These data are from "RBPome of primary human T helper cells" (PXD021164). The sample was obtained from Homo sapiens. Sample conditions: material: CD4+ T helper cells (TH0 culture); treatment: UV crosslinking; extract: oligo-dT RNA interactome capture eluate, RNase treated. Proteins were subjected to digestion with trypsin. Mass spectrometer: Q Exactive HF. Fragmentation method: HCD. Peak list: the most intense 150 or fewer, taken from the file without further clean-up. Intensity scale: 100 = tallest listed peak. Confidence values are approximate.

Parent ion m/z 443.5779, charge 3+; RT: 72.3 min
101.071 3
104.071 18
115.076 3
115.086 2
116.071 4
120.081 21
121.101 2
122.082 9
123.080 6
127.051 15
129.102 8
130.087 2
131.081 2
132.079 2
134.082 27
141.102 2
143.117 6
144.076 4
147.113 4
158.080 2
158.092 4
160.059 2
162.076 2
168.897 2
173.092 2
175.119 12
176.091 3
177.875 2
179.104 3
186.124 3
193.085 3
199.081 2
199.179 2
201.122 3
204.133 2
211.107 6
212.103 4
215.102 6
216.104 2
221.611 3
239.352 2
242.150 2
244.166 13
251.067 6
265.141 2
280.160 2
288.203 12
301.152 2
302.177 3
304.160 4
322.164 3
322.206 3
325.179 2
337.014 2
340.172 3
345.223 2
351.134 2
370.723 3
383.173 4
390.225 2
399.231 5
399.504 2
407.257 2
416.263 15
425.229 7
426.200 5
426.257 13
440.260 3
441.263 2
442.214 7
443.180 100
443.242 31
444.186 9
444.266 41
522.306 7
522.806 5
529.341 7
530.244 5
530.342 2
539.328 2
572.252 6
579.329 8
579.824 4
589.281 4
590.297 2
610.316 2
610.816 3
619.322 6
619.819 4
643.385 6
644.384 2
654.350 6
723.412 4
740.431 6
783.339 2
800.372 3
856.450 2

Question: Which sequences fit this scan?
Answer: [+57.0215]-NNRFPNLQLR, strong, 90%

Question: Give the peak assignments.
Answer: immonium Q 101.07, immonium F 120.08, a1 144.08, y1-17 158.09, y1 175.12, b3^2 221.61, y2 288.20, y6^2 370.72, y3-17 399.23, y3 416.26, y8^2 522.31, y8^2+i 522.81, y4 529.34, y4+i 530.34, b4-17 572.25, y9^2 579.33, b4 589.28, y5 643.39, y5+i 644.38, y6-17 723.41, y6 740.43, b6-17 783.34, b6 800.37